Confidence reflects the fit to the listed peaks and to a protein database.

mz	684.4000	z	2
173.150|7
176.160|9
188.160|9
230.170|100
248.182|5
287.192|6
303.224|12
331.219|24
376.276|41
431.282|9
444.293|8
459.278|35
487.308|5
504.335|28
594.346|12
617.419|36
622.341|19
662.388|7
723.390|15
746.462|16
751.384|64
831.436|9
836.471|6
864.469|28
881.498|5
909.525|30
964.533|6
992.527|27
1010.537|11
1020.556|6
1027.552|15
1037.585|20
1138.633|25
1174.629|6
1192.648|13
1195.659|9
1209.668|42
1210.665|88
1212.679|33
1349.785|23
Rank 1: [TMT6plex]-TQYELQK[TMT6plex] - firm
Modifications: a TMT 6/10/11-plex tag on the N-terminus and a TMT 6/10/11-plex tag on K7
Chemical formula: C56[13C]8H104N12[15N]2O18
Cleavages seen: 6 of 6
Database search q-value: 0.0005
Protein match: Desmoplakin (DSP, A0A8I3P212)
Measured neutral mass: 1366.785 Da
Residues the ladder does not order: none
Identified fragments: 230.170 tag ion, 303.224 a1, 331.219 b1, 376.276 y1, 431.282 a2, 459.278 b2, 487.308 y2-NH3, 504.335 y2, 594.346 a3, 617.419 y3, 622.341 b3, 723.390 a4, 746.462 y4, 751.384 b4, 836.471 a5, 864.469 b5, 909.525 y5, 964.533 a6, 992.527 b6, 1020.556 y6-NH3, 1037.585 y6

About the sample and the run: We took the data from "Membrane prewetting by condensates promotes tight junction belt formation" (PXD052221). The sample was sourced from Canis lupus familiaris. Sample details: strain: MDCK-II. Protein digestion was performed with trypsin. The spectra were recorded on Orbitrap Fusion Lumos.